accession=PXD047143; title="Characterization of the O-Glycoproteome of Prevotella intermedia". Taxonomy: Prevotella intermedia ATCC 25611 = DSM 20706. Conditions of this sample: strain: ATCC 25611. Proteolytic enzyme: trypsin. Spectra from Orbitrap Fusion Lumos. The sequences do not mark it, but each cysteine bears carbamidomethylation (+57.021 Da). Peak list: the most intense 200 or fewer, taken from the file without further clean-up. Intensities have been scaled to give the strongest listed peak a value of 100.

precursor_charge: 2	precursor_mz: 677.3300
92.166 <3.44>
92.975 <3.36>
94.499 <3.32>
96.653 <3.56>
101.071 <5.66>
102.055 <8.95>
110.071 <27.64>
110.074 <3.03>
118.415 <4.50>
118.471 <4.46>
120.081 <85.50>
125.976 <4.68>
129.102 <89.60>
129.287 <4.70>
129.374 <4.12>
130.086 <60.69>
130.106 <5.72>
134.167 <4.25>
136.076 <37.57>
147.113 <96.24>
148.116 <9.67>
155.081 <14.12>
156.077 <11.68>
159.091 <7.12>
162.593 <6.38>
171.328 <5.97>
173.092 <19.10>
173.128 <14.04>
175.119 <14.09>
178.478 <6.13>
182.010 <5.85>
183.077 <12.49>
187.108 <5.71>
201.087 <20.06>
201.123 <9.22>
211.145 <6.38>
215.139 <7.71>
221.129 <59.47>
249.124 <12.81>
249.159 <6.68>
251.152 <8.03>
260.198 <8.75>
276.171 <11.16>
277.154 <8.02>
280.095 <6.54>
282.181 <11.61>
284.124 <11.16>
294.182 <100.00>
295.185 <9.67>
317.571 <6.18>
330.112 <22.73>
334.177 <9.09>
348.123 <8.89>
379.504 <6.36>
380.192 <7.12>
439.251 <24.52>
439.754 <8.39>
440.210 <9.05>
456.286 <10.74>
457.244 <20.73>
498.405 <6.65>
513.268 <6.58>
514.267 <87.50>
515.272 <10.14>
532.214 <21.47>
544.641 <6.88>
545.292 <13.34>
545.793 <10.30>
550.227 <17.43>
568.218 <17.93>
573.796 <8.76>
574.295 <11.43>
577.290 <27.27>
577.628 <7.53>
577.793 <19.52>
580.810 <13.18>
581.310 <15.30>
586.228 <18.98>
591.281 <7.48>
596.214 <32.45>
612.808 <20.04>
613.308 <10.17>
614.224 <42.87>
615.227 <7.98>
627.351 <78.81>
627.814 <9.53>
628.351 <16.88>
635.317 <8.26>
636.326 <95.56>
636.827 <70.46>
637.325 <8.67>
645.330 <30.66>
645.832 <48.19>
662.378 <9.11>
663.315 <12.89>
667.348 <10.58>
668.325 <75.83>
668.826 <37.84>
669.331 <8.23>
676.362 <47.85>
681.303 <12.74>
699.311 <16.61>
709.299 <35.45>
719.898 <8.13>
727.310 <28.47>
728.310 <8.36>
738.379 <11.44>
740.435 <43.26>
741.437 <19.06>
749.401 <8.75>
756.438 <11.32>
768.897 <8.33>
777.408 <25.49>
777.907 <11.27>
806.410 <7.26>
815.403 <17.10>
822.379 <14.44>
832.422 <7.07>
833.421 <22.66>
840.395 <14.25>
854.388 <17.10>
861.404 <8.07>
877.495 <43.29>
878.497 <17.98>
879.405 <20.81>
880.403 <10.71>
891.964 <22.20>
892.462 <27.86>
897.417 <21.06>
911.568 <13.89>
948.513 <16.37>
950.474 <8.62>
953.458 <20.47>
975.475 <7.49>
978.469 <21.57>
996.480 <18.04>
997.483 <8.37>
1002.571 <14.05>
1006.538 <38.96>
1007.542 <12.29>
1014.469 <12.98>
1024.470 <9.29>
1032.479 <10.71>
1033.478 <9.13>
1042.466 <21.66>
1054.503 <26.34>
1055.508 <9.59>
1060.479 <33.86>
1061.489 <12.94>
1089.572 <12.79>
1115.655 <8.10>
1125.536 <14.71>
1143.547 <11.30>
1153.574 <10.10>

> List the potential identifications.
EAM(+15.99)EHILGYFK
Confidence: high

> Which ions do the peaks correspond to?
a1 102.055 | immonium H 110.071 | immonium F 120.081 | y1-H2O 129.102 | y1-NH3 130.086 | immonium Y 136.076 | y1 147.113 | y1 isotope 148.116 | a2 173.092 | b2-H2O 183.077 | b2 201.087 | int HI 251.152 | y2-H2O 276.171 | y2-NH3 277.154 | b3-CH4SO 284.124 | y2 294.182 | y2 isotope 295.185 | b3-H2O 330.112 | int LGY 334.177 | b3 348.123 | int EHI 380.192 | y7²⁺ 439.251 | y7²⁺ isotope 439.754 | b8-H2O²⁺ 440.210 | y3 457.244 | y4 514.267 | y4 isotope 515.272 | y9-CH4SO²⁺ 545.292 | y9-CH4SO²⁺ isotope 545.793 | b5-CH4SO 550.227 | y9²⁺ 577.290 | y9²⁺ isotope 577.793 | y10-CH4SO²⁺ 580.810 | y10-CH4SO²⁺ isotope 581.310 | a5 586.228 | b5-H2O 596.214 | y10²⁺ 612.808 | y10²⁺ isotope 613.308 | b5 614.224 | b5 isotope 615.227 | y5 627.351 | y5 isotope 628.351 | precursor-CH4SO²⁺ 645.330 | precursor-CH4SO²⁺ isotope 645.832 | b6-CH4SO 663.315 | precursor-H2O²⁺ 668.325 | precursor-H2O²⁺ isotope 668.826 | precursor-H2O²⁺ 2nd isotope 669.331 | a6 699.311 | b6-H2O 709.299 | b6 727.310 | b6 isotope 728.310 | y6 740.435 | y6 isotope 741.437 | b7-H2O 822.379 | b8-CH4SO 833.421 | b7 840.395 | y7 877.495 | y7 isotope 878.497 | b8-H2O 879.405 | b8-H2O isotope 880.403 | b8 897.417 | b9-CH4SO 996.480 | b9-CH4SO isotope 997.483 | y8 1006.538 | y8 isotope 1007.542 | a9 1032.479 | a9 isotope 1033.478 | b9-H2O 1042.466 | b9 1060.479 | b9 isotope 1061.489 | y9-CH4SO 1089.572 | b10-CH4SO 1143.547 | y9 1153.574

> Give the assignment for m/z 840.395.
It is b7 at m/z 840.395: the first 7 residues (EAMEHIL), charge 1+.